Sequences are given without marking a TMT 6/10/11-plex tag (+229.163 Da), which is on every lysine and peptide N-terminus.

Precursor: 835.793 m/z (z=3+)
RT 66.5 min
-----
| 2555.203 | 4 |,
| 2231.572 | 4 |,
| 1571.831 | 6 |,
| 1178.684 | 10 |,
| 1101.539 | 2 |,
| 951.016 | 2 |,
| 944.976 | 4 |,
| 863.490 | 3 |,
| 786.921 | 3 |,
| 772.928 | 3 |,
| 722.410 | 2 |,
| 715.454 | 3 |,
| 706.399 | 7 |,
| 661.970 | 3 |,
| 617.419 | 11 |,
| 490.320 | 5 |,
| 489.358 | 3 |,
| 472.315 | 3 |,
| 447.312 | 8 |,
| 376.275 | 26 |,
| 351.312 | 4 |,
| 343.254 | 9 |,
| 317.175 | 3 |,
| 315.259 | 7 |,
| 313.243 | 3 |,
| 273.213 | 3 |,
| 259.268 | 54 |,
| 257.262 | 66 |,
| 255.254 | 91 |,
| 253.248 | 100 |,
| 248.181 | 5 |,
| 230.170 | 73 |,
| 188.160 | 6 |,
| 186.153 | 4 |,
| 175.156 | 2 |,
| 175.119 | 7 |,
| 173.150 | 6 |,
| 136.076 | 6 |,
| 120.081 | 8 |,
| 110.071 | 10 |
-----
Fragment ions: y1 +K = 376.275, y2 +A = 447.312, y4 +GL = 617.419, y6 +MD = 863.490, b1 +L = 343.254, b2 +F = 490.320, b4 +TD = 706.399, b6 +KD = 1178.684, b9 +TYE = 1571.831, b12^2+ +AMD = 944.976, b2-H2O = 472.315, a1 = 315.259, imm. F = 120.081, imm. Y = 136.076, intact tag = 230.170
Possible peptides:
* LFTDKDTYEAMDGLAK: very high
Modifications: only the fixed ones | Formula: C104[13C]12H184N21[15N]3O34S | Monoisotopic mass: 2504.3441 Da | Bond coverage: 9 of 15 | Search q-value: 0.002 | Measured neutral mass: 2504.357 Da

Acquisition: Species of origin: Lathyrus oleraceus subsp. oleraceus. Protease used: trypsin. Acquisition instrument: Q Exactive.